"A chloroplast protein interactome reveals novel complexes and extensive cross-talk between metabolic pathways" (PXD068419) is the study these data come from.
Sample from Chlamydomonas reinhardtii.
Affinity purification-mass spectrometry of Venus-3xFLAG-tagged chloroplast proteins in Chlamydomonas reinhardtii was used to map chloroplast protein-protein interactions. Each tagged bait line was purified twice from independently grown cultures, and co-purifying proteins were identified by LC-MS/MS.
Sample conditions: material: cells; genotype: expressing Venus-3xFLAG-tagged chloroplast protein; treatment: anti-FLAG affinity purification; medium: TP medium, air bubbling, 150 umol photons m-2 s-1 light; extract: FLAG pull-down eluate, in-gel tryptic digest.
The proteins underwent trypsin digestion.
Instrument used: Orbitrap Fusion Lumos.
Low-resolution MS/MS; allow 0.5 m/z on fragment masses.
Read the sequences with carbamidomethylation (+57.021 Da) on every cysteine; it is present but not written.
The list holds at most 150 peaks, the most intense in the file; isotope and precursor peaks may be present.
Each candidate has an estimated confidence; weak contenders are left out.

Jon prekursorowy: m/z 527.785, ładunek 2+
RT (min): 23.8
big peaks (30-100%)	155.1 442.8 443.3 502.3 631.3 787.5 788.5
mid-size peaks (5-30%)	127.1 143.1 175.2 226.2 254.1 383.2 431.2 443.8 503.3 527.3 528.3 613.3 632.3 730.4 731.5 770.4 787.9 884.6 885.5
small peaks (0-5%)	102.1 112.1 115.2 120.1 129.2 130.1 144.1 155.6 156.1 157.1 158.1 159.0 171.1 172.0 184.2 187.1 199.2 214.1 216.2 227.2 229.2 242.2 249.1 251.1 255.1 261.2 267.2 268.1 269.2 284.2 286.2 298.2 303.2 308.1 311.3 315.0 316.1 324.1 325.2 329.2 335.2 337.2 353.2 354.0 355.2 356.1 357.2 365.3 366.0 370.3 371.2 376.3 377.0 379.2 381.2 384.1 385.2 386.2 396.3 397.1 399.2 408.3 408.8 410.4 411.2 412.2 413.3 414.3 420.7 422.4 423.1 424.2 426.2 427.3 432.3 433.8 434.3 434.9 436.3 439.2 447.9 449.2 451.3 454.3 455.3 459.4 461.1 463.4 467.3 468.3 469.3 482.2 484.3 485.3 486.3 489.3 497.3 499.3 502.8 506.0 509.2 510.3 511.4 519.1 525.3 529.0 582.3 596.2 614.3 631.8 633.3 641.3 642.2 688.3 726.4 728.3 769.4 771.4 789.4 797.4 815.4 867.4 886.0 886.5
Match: GLPGVEAQQR
How sure: 99%
Close rivals: none close
Mods: none
Neutral mass: 1053.555 Da
Annotation:
175.2  y1
303.2  y2
431.2  y3
502.3  y4
631.3  y5
730.4  y6
787.5  y7
884.6  y8
442.8  y8²⁺
171.1  b2
157.1  y1-H2O
286.2  y2-NH3
414.3  y3-NH3
485.3  y4-NH3
613.3  y5-H2O
769.4  y7-H2O
770.4  y7-NH3
143.1  a2
396.3  a5
432.3  y3 isotope
486.3  y4-NH3 isotope
731.5  y6 isotope
771.4  y7-NH3 isotope
885.5  y8 isotope